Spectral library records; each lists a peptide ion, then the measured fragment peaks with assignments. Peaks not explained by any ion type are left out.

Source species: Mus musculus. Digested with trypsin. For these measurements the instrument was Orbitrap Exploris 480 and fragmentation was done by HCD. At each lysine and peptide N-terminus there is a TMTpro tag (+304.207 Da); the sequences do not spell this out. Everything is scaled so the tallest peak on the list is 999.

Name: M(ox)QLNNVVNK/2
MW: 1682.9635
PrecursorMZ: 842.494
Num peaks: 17
305.22 357 cleaved tag
451.32 600 y1
452.25 202 b1
516.31 308 b2-CH4SO
565.37 631 y2
580.31 187 b2
629.40 217 b3-CH4SO
664.44 534 y3
743.44 221 b4-CH4SO
763.50 216 y4
810.50 999 precursor-CH4SO++
857.49 503 b5-CH4SO
921.48 167 b5
956.55 344 b6-CH4SO
991.59 266 y6
1020.55 211 b6
1055.62 354 b7-CH4SO
How sure: confident, 99%

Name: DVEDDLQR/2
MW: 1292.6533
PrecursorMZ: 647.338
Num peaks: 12
158.09 137 y1-NH3
175.12 999 y1
286.15 135 y2-NH3
303.18 82 y2
305.22 195 cleaved tag
416.26 785 y3
420.24 215 b1
519.31 163 b2
531.29 552 y4
763.39 154 b4
874.43 511 y7
878.41 603 b5
How sure: confident, 99%